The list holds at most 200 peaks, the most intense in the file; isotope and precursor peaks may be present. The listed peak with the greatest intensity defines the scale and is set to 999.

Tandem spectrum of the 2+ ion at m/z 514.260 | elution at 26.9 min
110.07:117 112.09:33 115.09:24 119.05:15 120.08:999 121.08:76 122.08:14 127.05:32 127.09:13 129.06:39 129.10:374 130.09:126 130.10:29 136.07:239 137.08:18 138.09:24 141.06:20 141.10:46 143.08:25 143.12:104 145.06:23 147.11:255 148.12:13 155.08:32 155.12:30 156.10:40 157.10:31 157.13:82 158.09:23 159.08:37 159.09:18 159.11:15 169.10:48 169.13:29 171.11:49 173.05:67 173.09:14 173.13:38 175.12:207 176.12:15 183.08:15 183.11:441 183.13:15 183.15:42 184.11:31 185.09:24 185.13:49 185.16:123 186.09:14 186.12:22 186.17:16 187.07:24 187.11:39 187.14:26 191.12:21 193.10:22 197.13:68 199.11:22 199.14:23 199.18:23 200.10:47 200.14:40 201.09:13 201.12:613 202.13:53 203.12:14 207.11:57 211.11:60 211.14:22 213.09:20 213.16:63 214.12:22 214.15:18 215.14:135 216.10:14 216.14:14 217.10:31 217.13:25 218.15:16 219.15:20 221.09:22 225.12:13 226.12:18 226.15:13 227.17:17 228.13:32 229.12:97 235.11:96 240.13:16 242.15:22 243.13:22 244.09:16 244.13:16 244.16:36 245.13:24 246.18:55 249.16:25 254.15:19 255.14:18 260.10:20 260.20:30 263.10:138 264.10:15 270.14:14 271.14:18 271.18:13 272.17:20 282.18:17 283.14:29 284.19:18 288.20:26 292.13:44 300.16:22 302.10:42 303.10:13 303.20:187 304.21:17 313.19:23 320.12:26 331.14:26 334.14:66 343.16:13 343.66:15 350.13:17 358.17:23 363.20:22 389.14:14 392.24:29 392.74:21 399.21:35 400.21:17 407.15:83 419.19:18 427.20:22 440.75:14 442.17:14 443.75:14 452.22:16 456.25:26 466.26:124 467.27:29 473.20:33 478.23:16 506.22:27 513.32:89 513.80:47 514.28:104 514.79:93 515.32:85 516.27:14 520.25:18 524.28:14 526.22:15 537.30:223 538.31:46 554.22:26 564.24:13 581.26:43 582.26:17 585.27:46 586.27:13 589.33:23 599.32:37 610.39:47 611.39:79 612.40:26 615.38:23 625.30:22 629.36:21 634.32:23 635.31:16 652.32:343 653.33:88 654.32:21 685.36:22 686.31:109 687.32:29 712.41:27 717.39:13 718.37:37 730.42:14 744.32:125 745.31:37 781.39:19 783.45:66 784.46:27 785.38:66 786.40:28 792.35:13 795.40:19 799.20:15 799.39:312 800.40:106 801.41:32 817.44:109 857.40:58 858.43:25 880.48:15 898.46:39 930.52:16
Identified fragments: y1 147.11 | y2 246.18 | y3 303.20 | y4 466.26 | y5 537.30 | y6 652.32 | y7 799.39 | y8 898.46 | b2 229.12 | y1-H2O 129.10 | y1-NH3 130.09 | y4-NH3++ 225.12 | y6-H2O 634.32 | y7-H2O 781.39 | b2-H2O 211.11 | b4-H2O 473.20 | a2 201.12 | internal GV 157.10 | internal DA-CO 159.08 | internal DA 187.07 | internal YG-CO 193.10 | internal AY-CO 207.11 | internal YG 221.09 | internal AY 235.11 | internal FD 263.10 | internal AYG 292.13 | internal FDA 334.14 | internal DAY 350.13 | internal DAYG 407.15 | F immonium 120.08 | Y immonium 136.07 | F immonium iso1 121.08 | y1-H2O iso1 130.10 | Y immonium iso1 137.08 | y1 iso1 148.12 | a2 iso1 202.13 | internal FD iso1 264.10 | y3 iso1 304.21 | y4 iso1 467.27 | y5 iso1 538.31 | y6 iso1 653.33 | y6 iso2 654.32 | y7 iso1 800.40
Top candidate: EVFDAYGVK
Reliability: 99%
Calculated monoisotopic mass: 1026.5022 Da; Bond coverage: 8 of 8

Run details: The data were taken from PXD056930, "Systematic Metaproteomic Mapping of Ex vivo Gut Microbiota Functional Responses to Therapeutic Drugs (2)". Conditions of this sample: organism: human gut metagenome; material: feces (ex vivo cultured gut microbiota). enzyme=trypsin. Instrument used: Orbitrap Exploris 480. Fragmentation used: HCD.